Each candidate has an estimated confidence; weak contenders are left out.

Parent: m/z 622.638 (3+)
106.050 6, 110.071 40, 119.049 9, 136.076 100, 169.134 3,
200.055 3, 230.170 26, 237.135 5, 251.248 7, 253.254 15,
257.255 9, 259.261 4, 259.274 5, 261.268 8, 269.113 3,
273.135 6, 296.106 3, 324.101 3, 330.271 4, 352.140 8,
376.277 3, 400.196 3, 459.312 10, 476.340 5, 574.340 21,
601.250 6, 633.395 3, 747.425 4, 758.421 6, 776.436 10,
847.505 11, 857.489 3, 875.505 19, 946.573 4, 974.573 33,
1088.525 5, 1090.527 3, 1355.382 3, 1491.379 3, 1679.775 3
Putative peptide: K[TMT6plex]TDTTVVHYC[Carbamidomethyl]YYS
Confidence: 0.90
Modified residues: a TMT 6/10/11-plex tag on K1 and carbamidomethylation on C10 | Calculated monoisotopic mass: 1864.8868 Da | Share of listed intensity explained: 73% | Bonds covered: 7 of 12 | Order not fixed by the main ion series: K1-T2, H8-Y11
Annotated peaks: 106.050 is y1, 110.071 is immonium H, 136.076 is immonium Y, 230.170 is cleaved tag, 237.135 is internal VH, 269.113 is y2, 296.106 is internal YC[Carbamidomethyl]-CO, 324.101 is internal YC[Carbamidomethyl], 330.271 is a1, 400.196 is internal VHY, 459.312 is b2, 574.340 is b3, 758.421 is b5-H2O, 776.436 is b5, 847.505 is a6, 857.489 is b6-H2O, 875.505 is b6, 946.573 is a7, 974.573 is b7

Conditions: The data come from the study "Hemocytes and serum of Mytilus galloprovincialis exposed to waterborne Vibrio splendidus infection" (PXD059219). Organism: Mytilus galloprovincialis. Conditions of this sample: run type: fraction series; material: hemocytes; tmt mix: 5 control and 5 Vibrio splendidus infected pools; fraction: high pH fraction 3. The peptides come from proteins digested with trypsin. Instrument used: LTQ Orbitrap Elite.